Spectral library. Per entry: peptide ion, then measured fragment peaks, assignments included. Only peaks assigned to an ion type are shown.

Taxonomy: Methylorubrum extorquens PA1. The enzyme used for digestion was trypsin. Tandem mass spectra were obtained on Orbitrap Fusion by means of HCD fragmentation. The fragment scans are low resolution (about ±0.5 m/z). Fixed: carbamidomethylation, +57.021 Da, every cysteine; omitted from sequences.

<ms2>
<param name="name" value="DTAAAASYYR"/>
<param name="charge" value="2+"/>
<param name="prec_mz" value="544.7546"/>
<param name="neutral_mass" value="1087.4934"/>
<peak_list>
  <pt mz="175.20" intensity="14" label="y1"/>
  <pt mz="189.12" intensity="33" label="a2"/>
  <pt mz="199.12" intensity="63" label="b2-H2O"/>
  <pt mz="216.99" intensity="25" label="b2"/>
  <pt mz="269.99" intensity="82" label="b3-H2O"/>
  <pt mz="288.13" intensity="28" label="b3"/>
  <pt mz="341.13" intensity="10" label="b4-H2O"/>
  <pt mz="359.08" intensity="34" label="b4"/>
  <pt mz="412.29" intensity="10" label="b5-H2O"/>
  <pt mz="430.19" intensity="19" label="b5"/>
  <pt mz="501.20" intensity="8" label="y3 or b6"/>
  <pt mz="588.43" intensity="34" label="y4 or b7"/>
  <pt mz="659.38" intensity="100" label="y5"/>
  <pt mz="660.32" intensity="19" label="y5+i"/>
  <pt mz="730.37" intensity="94" label="y6"/>
  <pt mz="731.46" intensity="22" label="y6+i"/>
  <pt mz="801.56" intensity="63" label="y7"/>
  <pt mz="802.54" intensity="7" label="y7+i"/>
  <pt mz="872.45" intensity="32" label="y8"/>
  <pt mz="873.58" intensity="7" label="y8+i"/>
</peak_list>
</ms2>
Confidence: 99%

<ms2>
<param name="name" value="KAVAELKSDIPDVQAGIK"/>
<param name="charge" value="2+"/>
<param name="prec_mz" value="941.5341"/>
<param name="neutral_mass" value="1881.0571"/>
<peak_list>
  <pt mz="129.20" intensity="8" label="y1-H2O"/>
  <pt mz="242.26" intensity="7" label="y2-H2O"/>
  <pt mz="317.20" intensity="24" label="y3"/>
  <pt mz="342.24" intensity="7" label="a4"/>
  <pt mz="370.29" intensity="8" label="b4"/>
  <pt mz="388.27" intensity="22" label="y4"/>
  <pt mz="499.38" intensity="22" label="b5"/>
  <pt mz="516.36" intensity="16" label="y5"/>
  <pt mz="517.50" intensity="7" label="y5+i"/>
  <pt mz="612.47" intensity="52" label="b6"/>
  <pt mz="613.29" intensity="11" label="b6+i"/>
  <pt mz="615.41" intensity="36" label="y6"/>
  <pt mz="616.35" intensity="7" label="y6+i"/>
  <pt mz="636.21" intensity="9" label="y12²⁺"/>
  <pt mz="692.35" intensity="9" label="y13²⁺"/>
  <pt mz="740.53" intensity="44" label="b7"/>
  <pt mz="741.63" intensity="10" label="b7+i"/>
  <pt mz="747.91" intensity="9" label="b14²⁺ or y14-H2O²⁺"/>
  <pt mz="783.44" intensity="9" label="b15²⁺ or y15-H2O²⁺"/>
  <pt mz="792.70" intensity="8" label="y15²⁺"/>
  <pt mz="812.16" intensity="31" label="b16²⁺"/>
  <pt mz="827.50" intensity="100" label="y8 or b8"/>
  <pt mz="842.04" intensity="9" label="y16²⁺"/>
  <pt mz="868.74" intensity="31" label="b17²⁺ or y17-H2O²⁺"/>
  <pt mz="877.67" intensity="47" label="y17²⁺"/>
  <pt mz="932.76" intensity="46" label="p-H2O²⁺"/>
  <pt mz="1055.65" intensity="80" label="y10"/>
  <pt mz="1056.83" intensity="13" label="y10+i"/>
  <pt mz="1142.73" intensity="73" label="y11"/>
  <pt mz="1143.64" intensity="30" label="y11+i"/>
  <pt mz="1267.79" intensity="19" label="b12"/>
  <pt mz="1268.89" intensity="10" label="b12+i"/>
  <pt mz="1270.74" intensity="47" label="y12"/>
  <pt mz="1271.67" intensity="26" label="y12+i"/>
  <pt mz="1366.85" intensity="11" label="b13"/>
  <pt mz="1383.88" intensity="14" label="y13"/>
  <pt mz="1583.98" intensity="8" label="y15"/>
</peak_list>
</ms2>
Confidence: 99%

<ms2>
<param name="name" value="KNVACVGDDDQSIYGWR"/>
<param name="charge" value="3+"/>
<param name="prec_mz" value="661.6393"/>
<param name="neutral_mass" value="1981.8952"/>
<peak_list>
  <pt mz="157.14" intensity="36" label="y1-H2O"/>
  <pt mz="175.15" intensity="23" label="y1"/>
  <pt mz="361.39" intensity="22" label="y2"/>
  <pt mz="413.14" intensity="34" label="b4"/>
  <pt mz="418.24" intensity="81" label="y3"/>
  <pt mz="419.28" intensity="21" label="y3+i"/>
  <pt mz="573.24" intensity="31" label="b5"/>
  <pt mz="581.47" intensity="100" label="y4"/>
  <pt mz="645.53" intensity="30" label="b12²⁺"/>
  <pt mz="656.66" intensity="27" label="y11²⁺"/>
  <pt mz="694.13" intensity="52" label="y5"/>
  <pt mz="781.40" intensity="64" label="y6"/>
  <pt mz="782.20" intensity="34" label="y6+i"/>
  <pt mz="821.41" intensity="27" label="y14²⁺"/>
  <pt mz="904.91" intensity="21" label="b16²⁺"/>
</peak_list>
</ms2>
Confidence: 99%